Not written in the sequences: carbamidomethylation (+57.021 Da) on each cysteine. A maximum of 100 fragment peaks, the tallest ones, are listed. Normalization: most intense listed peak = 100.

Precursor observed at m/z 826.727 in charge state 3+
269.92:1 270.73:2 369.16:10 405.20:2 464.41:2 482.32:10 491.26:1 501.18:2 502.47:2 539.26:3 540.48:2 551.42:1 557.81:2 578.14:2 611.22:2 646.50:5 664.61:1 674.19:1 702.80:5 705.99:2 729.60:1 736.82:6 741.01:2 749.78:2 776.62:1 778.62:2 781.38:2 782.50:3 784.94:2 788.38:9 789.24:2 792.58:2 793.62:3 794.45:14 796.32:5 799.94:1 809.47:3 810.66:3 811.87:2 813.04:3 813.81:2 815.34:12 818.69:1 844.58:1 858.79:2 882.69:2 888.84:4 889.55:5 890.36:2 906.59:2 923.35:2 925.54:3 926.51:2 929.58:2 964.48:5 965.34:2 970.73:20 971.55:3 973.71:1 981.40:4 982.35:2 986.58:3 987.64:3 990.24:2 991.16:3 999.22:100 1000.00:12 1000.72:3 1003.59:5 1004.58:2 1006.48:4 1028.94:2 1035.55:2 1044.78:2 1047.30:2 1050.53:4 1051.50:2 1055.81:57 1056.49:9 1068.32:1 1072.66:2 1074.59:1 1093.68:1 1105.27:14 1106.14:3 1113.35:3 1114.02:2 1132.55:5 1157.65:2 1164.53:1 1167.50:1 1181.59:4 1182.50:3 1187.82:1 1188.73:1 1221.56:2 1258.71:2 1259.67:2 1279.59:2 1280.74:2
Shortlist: {"[Formyl]-GALVLGYEGWLAGYQM[Oxidation]NFETSK": "85%"}
Calculated mass: 2477.1573 Da
Bond coverage: 9 of 21
Organism: Mus musculus
Peak assignments:
  999.22 y(17)++
  1055.81 y(18)++
  970.73 y(16)++
  1105.27 y(19)++
  815.34 y(14)-H2O++
  369.16 b(4)
  482.32 b(5)
  1056.49 b(10)-H2O
  702.80 y(12)++
  646.50 y(11)++
  888.84 y(15)++
  539.26 b(6)
  1072.66 b(19)++
  1258.71 b(12)
  1259.67 b(12) isotope

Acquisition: Species sampled: Mus musculus. Recorded for this sample: material: heart; extract: phosphopeptide enrichment (Fe-IMAC); method: LTQ Orbitrap Velos, CID ion trap MS/MS. The peptides result from digestion with trypsin. Fragmentation mode: CID. Fragment masses are of low resolution, good to about 0.5 m/z.